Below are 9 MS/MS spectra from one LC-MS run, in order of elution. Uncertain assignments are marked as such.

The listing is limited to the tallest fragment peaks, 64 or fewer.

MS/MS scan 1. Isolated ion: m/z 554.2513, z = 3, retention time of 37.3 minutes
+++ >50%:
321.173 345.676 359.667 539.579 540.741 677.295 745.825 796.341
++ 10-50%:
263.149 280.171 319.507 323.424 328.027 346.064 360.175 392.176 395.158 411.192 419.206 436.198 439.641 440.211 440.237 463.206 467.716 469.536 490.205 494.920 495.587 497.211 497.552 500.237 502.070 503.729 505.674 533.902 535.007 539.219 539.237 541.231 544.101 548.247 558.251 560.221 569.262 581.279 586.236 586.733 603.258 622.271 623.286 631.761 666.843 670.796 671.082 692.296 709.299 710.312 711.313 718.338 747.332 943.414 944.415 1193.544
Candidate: [Carbamidomethyl]-LHC[Carbamidomethyl]LHFSSWDSSK, moderate; else LH[Carbamidomethyl]C[Carbamidomethyl]LHFSSWDSSK, very low
Peak annotations for the leading candidate: y12(2+) = 745.825, b5(2+) = 359.667, y3 = 321.173, y9(2+) = 540.741, y7 = 796.341, y11(2+) = 677.295, b4 = 581.279, y6 = 709.299, precursor-H2O(3+) = 548.247, y12(3+) = 497.552, b10(2+) = 670.796, y5 = 622.271, b5 = 718.338, y10 = 1193.544, y8 = 943.414, b7-H2O(2+) = 467.716, y4 = 436.198, y8-H2O(2+) = 463.206, a2 = 280.171, a3 = 440.211, y6-NH3 = 692.296

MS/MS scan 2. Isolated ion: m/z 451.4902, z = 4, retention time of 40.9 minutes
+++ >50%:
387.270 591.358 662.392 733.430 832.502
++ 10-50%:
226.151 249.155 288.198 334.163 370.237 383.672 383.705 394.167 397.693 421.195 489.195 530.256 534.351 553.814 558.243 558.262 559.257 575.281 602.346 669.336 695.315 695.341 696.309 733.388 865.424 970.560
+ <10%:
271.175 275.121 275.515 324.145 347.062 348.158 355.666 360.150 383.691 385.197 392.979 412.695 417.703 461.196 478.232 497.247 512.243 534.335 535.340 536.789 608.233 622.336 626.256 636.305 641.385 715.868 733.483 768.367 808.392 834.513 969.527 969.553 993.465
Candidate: YLPWHHHVAAGFVLR, very high
Peak annotations: y7 = 733.430, y5 = 591.358, y6 = 662.392, y3 = 387.270, y8 = 832.502, y2 = 288.198, a2 = 249.155, int(PWHHH) = 695.315, int(PWH) = 421.195, y3-NH3 = 370.237, y10(2+) = 553.814, y11(2+) = 622.336, y2-NH3 = 271.175, y9 = 969.553, int(HH) = 275.121, int(WH) = 324.145, y4 = 534.335, b6(2+) = 417.703

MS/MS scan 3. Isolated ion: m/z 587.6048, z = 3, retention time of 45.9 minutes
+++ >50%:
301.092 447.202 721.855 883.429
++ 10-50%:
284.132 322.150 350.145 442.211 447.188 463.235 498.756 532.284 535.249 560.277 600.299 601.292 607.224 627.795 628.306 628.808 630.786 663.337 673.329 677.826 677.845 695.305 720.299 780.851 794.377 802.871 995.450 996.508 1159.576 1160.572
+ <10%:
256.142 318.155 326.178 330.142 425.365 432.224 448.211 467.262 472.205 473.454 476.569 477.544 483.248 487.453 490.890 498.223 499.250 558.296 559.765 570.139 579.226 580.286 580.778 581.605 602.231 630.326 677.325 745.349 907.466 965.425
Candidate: ASC[Carbamidomethyl]PWYLPWHHHVA, very high
Peak annotations: y7 = 883.429, y11(2+) = 721.855, b3-H2O = 301.092, y4 = 463.235, y10(2+) = 673.329, y5 = 600.299, y8(2+) = 498.756, y8 = 996.508, int(PWHHH) = 695.305, int(WY-CO) = 322.150, y7(2+) = 442.211, int(C[Carbamidomethyl]PWY) = 607.224, y9 iso1 = 1160.572, y9 = 1159.576, int(WY) = 350.145, int(PWHHHV) = 794.377, y3 = 326.178, y9(2+) = 580.286, b5 = 602.231, precursor-H2O(3+) = 581.605

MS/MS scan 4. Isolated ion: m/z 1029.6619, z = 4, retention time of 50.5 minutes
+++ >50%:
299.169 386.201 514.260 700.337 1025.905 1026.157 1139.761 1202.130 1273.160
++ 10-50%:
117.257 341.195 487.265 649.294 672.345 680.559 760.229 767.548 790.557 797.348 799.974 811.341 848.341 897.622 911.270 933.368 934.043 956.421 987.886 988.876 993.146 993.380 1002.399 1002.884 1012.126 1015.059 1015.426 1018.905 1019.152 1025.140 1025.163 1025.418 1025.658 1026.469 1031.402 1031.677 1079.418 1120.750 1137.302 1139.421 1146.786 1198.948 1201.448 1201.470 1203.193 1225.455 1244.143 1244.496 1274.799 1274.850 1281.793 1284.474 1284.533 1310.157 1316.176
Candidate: [Carbamidomethyl]-LQSGAWGC[Carbamidomethyl]C[Carbamidomethyl]PFTQAVC[Carbamidomethyl]C[Carbamidomethyl]EDHIHC[Carbamidomethyl]C[Carbamidomethyl]PAGFTC[Carbamidomethyl]DTQK, low
Peak annotations: b5 = 514.260, b3 = 386.201, y32(3+) = 1273.160, b6 = 700.337, b2 = 299.169, y31(3+) = 1244.143, a6 = 672.345, precursor-NH3(4+) = 1025.418, precursor-H2O(4+) = 1025.163, y29(3+) = 1201.470, y8 = 956.421, y11 = 1284.533, y31(4+) = 933.368, y28(3+) = 1139.421

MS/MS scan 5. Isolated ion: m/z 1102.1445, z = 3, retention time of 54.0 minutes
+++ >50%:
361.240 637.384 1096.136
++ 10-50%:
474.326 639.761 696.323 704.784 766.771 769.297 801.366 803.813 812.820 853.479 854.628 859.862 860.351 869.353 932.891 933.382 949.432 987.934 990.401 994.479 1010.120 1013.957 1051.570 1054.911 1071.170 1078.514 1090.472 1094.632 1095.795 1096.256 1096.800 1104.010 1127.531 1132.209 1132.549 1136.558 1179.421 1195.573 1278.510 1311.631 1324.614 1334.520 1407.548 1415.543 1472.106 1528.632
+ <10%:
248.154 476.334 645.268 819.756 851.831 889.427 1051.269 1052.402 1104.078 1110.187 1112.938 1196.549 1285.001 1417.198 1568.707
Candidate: RQDEDYDEQVEESLQDEDDNDVYILTK as its M+1 isotope, moderate
Peak annotations: y5 = 637.384, precursor-NH3(3+) = 1096.136, y3 = 361.240, b17(2+) = 1054.911, y4 = 474.326, b24(2+) = 1472.106, b14-NH3(2+) = 860.351, y10 = 1195.573, b10(2+) = 639.761, b16(2+) = 990.401, b11 = 1407.548, b14-H2O(2+) = 859.862, b25(2+) = 1528.632, b10 = 1278.510, b15(2+) = 932.891, b13-NH3(2+) = 803.813, precursor-H2O(3+) = 1095.795, y11 = 1324.614, b23(2+) = 1415.543, y2 = 248.154

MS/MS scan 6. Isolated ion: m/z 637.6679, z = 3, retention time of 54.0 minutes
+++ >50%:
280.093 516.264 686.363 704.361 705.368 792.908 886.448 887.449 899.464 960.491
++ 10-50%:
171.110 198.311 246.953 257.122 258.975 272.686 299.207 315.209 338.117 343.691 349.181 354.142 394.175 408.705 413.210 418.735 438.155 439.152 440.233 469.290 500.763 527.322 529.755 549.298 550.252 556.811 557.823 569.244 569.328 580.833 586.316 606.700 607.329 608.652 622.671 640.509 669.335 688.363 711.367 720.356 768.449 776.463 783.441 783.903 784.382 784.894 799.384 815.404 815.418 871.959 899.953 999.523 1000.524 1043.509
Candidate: IGGVQQDTILAEGLH[Carbamidomethyl]FR, moderate
Peak annotations: y5 = 686.363, y16(2+) = 899.464, y13(2+) = 792.908, y3 = 516.264, y7 = 886.448, y6 = 815.418, y8 iso1 = 1000.524, y8 = 999.523, y13-H2O(2+) = 783.903, b2 = 171.110, y12-NH3(2+) = 720.356, y10(2+) = 607.329, y9(2+) = 556.811, y5-NH3 = 669.335, y13-NH3(2+) = 784.382, int(GVQQ) = 413.210, y5(2+) = 343.691, b8 = 799.384

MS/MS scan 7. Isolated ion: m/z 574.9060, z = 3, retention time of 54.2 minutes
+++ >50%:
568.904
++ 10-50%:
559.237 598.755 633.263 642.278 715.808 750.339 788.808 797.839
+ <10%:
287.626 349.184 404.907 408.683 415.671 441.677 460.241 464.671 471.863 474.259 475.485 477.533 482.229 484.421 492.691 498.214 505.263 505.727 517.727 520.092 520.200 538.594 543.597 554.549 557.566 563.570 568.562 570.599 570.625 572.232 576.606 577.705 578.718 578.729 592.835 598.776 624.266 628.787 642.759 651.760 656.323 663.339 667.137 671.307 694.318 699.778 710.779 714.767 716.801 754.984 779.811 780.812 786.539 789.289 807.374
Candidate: EYFSWEGAFQHVGK + a calcium ion in place of two protons (+37.947 Da) (site open), low
Peak annotations: precursor-H2O(3+) = 568.904, y12(2+) = 715.808, y11(2+) = 642.278, y10(2+) = 598.755, b13(2+) = 788.808, y11-H2O(2+) = 633.263, b11(2+) = 710.779, y9(2+) = 505.727, b13-H2O(2+) = 779.811

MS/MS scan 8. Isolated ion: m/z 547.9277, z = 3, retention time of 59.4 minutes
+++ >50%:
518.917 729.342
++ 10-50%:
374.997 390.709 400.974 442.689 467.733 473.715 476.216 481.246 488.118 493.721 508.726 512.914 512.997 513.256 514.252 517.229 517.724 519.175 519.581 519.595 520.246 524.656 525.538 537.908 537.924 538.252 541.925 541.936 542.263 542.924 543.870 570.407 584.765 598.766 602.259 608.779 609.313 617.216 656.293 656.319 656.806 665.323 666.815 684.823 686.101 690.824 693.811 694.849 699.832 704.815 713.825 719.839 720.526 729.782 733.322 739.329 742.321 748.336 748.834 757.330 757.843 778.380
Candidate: unassigned

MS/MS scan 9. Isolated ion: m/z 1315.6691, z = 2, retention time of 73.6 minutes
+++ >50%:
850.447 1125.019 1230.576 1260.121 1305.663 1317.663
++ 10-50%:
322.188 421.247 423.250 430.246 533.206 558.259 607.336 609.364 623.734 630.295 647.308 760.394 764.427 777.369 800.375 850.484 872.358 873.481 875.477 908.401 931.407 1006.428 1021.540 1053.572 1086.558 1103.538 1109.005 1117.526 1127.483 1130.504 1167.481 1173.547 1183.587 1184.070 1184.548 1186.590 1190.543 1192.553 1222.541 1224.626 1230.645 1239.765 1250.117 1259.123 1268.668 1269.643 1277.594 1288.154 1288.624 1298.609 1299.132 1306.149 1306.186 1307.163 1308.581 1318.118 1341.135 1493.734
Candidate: not identified

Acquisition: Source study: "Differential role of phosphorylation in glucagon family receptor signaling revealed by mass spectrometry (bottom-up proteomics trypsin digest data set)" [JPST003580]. Derived from Homo sapiens. The sample: strain: FreeStyle 293-F; material: cells; treatment: vehicle (DMSO); time: 10 min. Proteins were cut into peptides with trypsin.